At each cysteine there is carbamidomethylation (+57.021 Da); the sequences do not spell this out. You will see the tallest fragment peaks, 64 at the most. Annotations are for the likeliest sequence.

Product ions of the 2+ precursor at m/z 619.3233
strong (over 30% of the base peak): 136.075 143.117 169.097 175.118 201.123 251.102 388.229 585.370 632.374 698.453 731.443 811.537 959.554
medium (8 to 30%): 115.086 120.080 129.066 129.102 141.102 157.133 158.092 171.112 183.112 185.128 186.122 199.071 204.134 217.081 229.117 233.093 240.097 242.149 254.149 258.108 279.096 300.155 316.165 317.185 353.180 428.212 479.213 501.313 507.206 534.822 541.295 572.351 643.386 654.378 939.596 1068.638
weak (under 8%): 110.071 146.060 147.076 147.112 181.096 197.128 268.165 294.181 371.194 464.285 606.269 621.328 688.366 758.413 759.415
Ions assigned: 120.08 Imm-F | 129.10 y1-H2O | 136.08 Imm-Y | 147.11 y1 | 186.12 y2-H2O | 204.13 y2 | 251.10 a2 | 268.17 y5^2 | 279.10 b2 | 316.17 internal PAF | 464.29 y4 | 479.21 a4 | 507.21 b4 | 606.27 b5 | 632.37 y6 | 731.44 y7 | 959.55 y9
Sequence: DYN(deam)LVPAFLGK [0.98]
PTMs: deamidation on N3
Precursor mass error: -5.6 ppm
Matched intensity: 36%
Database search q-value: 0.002
Organism: Homo sapiens
Measured neutral mass: 1236.632 Da
Residues the ladder does not order: D1-Y2, N3-L4, F8-L9

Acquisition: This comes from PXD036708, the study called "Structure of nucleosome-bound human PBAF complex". Material from Homo sapiens was analysed. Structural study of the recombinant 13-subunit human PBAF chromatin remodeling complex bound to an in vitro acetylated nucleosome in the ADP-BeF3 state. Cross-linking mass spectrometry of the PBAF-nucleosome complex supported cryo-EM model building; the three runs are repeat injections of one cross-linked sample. Sample conditions: strain: Expi293F; material: purified recombinant PBAF complex bound to acetylated nucleosome; treatment: DSS cross-linking with ADP-BeF3. Protease used: trypsin. MS instrument: Q Exactive | fragmentation: HCD.